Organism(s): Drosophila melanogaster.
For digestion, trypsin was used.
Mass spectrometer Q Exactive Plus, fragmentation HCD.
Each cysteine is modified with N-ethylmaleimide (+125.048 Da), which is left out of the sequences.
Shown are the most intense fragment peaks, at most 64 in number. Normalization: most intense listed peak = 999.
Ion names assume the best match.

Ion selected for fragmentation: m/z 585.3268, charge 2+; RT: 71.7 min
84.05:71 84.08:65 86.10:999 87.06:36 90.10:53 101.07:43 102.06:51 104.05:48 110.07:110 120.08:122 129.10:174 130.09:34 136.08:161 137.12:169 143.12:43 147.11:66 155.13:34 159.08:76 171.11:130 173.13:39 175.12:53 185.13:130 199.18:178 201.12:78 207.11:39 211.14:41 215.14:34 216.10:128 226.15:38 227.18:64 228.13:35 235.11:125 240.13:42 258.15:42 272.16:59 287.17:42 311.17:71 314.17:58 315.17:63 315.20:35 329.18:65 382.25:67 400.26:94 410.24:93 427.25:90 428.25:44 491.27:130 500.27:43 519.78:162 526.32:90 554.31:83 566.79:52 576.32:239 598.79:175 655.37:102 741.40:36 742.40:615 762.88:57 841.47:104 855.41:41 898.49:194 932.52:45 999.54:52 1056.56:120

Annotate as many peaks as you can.
| m/z | ion |
|---|---|
| 185.13 | y1 |
| 314.17 | y2 |
| 427.25 | y3 |
| 526.32 | y4 |
| 655.37 | y5 |
| 742.40 | y6 |
| 841.47 | y7 |
| 898.49 | y8 |
| 999.54 | y9 |
| 500.27 | y9(2+) |
| 1056.56 | y10 |
| 171.11 | b2 |
| 272.16 | b3 |
| 329.18 | b4 |
| 428.25 | b5 |
| 491.27 | y9-H2O(2+) |
| 519.78 | y10-H2O(2+) |
| 311.17 | b4-H2O |
| 410.24 | b5-H2O |
| 143.12 | a2 |
| 400.26 | a5 |
| 576.32 | parent-H2O(2+) |
| 159.08 | internal GT |
| 216.10 | internal GTG |
| 240.13 | internal TGV-H2O |
| 258.15 | internal TGV |
| 315.17 | internal GTGV |
| 84.05 | imm. E-H2O |
| 86.10 | imm. L/I |
| 102.06 | imm. E |

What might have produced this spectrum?
- LGTGVSEVLER[Label:13C(6)15N(4)]	99%

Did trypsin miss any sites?
No.

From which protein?
Translation factor waclaw, mitochondrial (waw, Q9VRH6), residues 259 to 269; it is shared, with other genes numbering 1.

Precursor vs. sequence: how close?
From the calculated m/z, 585.3236, an error of +5.4 ppm follows.

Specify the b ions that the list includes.
b2, b3, b4 and b5.